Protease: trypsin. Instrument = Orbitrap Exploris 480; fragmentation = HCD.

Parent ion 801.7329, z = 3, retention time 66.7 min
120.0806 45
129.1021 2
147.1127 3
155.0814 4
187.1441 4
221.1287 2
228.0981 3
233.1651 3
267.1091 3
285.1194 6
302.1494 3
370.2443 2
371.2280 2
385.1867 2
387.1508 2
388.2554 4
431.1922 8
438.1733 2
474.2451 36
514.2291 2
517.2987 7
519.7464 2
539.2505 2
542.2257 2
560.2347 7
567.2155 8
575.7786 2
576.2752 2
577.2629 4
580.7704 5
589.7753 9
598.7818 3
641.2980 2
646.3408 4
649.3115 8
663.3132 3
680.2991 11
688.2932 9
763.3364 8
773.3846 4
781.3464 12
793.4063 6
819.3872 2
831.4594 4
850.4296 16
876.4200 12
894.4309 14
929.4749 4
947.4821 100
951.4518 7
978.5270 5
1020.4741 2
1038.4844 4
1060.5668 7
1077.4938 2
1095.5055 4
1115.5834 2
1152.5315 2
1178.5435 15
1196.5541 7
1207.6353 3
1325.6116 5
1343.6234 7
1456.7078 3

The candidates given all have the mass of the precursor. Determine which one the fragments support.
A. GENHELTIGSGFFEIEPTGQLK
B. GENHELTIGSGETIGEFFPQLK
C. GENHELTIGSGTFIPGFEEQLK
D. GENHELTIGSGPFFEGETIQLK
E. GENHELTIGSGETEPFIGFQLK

Which one? C, GENHELTIGSGTFIPGFEEQLK. b and y ions with a match: 11 for A, 13 for B, 23 for C, 11 for D and 13 for E.

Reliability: 99%
Fragment ions: 120.08 = imm. F | 129.10 = y1-H2O | 147.11 = y1 | 155.08 = internal PG | 267.11 = internal HE | 302.15 = internal PGF | 370.24 = y3-H2O | 371.23 = y3-NH3 | 387.15 = internal EEQ | 388.26 = y3 | 431.19 = internal PGFE | 438.17 = b4 | 474.25 = y8++ | 517.30 = y4 | 519.75 = b10++ | 539.25 = b11-H2O++ | 560.23 = internal PGFEE | 567.22 = b5 | 589.78 = b12-H2O++ | 598.78 = b12++ | 646.34 = y5 | 663.31 = b13-H2O++ | 680.30 = b6 | 688.29 = internal PGFEEQ | 763.34 = b7-H2O | 781.35 = b7 | 793.41 = y6 | 850.43 = y7 | 876.42 = b8-H2O | 894.43 = b8 | 929.47 = y8-H2O | 947.48 = y8 | 951.45 = b9 | 1020.47 = b10-H2O | 1038.48 = b10 | 1060.57 = y9 | 1077.49 = b11-H2O | 1095.51 = b11 | 1178.54 = b12-H2O | 1196.55 = b12 | 1207.64 = y10 | 1325.61 = b13-H2O | 1343.62 = b13 | 1456.71 = b14